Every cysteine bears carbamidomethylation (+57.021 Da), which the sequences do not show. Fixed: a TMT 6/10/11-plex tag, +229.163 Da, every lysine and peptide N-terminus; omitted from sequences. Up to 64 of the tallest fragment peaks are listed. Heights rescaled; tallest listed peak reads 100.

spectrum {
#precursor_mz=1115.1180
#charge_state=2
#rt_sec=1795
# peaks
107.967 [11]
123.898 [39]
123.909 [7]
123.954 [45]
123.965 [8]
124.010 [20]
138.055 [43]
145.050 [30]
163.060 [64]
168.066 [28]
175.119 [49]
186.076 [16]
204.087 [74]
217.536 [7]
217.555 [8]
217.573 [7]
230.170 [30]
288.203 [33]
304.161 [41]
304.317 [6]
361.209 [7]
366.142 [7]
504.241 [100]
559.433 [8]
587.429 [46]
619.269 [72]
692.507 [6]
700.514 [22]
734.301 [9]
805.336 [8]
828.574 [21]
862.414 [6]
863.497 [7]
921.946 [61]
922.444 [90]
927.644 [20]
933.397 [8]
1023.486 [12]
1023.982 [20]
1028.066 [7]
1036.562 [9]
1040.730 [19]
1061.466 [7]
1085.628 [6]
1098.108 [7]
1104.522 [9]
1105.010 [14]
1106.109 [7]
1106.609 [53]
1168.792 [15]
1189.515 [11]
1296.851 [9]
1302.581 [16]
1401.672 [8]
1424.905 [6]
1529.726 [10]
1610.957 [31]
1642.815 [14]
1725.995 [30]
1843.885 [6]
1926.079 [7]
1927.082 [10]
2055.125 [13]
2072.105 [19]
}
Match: KIQVLQQQADDAEER
Match confidence: very strong, 99%
Formula: C89[13C]8H163N25[15N]2O32; Precursor error: +2.1 ppm; Share of listed intensity explained: 50%; Cleavages seen: 13 of 14; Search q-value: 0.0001; Observed mass: 2228.221 Da; Stretches of unproven order: A12-E13
Labelled peaks: 175.119 (y1) | 230.170 (tag ion) | 304.161 (y2) | 504.241 (y4) | 559.433 (a1) | 587.429 (b1) | 619.269 (y5) | 700.514 (b2) | 734.301 (y6) | 805.336 (y7) | 828.574 (b3) | 863.497 (b11++) | 927.644 (b4) | 933.397 (y8) | 1028.066 (b14++) | 1040.730 (b5) | 1061.466 (y9) | 1106.109 (precursor-H2O++) | 1106.609 (precursor-NH3++) | 1168.792 (b6) | 1189.515 (y10) | 1296.851 (b7) | 1302.581 (y11) | 1401.672 (y12) | 1424.905 (b8) | 1529.726 (y13) | 1610.957 (b10) | 1642.815 (y14) | 1725.995 (b11) | 1926.079 (b13) | 1927.082 (b13 M+1) | 2055.125 (b14)

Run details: Sample from Rattus norvegicus. Conditions of this sample: material: adenohypophysis; multiplexed conditions: negative control and GnRH (gonadorelin) treated. Enzymatic digestion was performed using trypsin. Setup: Q Exactive HF, HCD.